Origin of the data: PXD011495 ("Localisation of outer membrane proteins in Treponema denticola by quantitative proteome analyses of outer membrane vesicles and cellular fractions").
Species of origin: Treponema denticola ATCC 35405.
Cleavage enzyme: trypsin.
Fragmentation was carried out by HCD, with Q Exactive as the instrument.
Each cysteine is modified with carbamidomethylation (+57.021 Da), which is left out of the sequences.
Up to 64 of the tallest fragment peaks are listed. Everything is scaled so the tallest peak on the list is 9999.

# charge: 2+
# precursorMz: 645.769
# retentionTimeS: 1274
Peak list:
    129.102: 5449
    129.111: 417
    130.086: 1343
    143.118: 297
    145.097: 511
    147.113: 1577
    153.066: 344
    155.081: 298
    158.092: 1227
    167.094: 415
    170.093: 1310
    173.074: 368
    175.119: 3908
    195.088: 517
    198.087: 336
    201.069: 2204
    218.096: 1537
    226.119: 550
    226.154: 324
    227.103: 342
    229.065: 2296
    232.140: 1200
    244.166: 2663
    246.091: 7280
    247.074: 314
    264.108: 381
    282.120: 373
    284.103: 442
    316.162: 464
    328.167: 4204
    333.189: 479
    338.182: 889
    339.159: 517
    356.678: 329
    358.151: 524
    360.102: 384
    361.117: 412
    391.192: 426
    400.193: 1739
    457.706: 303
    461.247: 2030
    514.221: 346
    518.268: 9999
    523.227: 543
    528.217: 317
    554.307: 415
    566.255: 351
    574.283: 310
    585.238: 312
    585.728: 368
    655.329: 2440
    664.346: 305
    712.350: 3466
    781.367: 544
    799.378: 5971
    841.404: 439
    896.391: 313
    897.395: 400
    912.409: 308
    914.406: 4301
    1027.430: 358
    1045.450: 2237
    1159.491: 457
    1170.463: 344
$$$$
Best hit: MNMDSGHGGATGR (99%)
Calculated mass: 1289.5241 Da | Matched intensity: 71% | Observed mass: 1289.523 Da
Fragment annotation: y1-NH3 = 158.092, int GH-CO = 167.094, y1 = 175.119, int GH = 195.088, a2 = 218.096, b2-NH3 = 229.065, y2 = 232.140, b2 = 246.091, int MD = 247.074, int SGH-H2O = 264.108, int SGH = 282.120, y3-NH3 = 316.162, y7²⁺ = 328.167, y3 = 333.189, y8²⁺ = 356.678, b3-NH3 = 360.102, int NMD = 361.117, y9-H2O²⁺ = 391.192, y9²⁺ = 400.193, y10²⁺ = 457.706, y5 = 461.247, y11-H2O²⁺ = 514.221, y6 = 518.268, y11²⁺ = 523.227, y7 = 655.329, y8 = 712.350, y9-H2O = 781.367, y9 = 799.378, y10-H2O = 896.391, y10 = 914.406, y11-H2O = 1027.430, y11 = 1045.450, y12 = 1159.491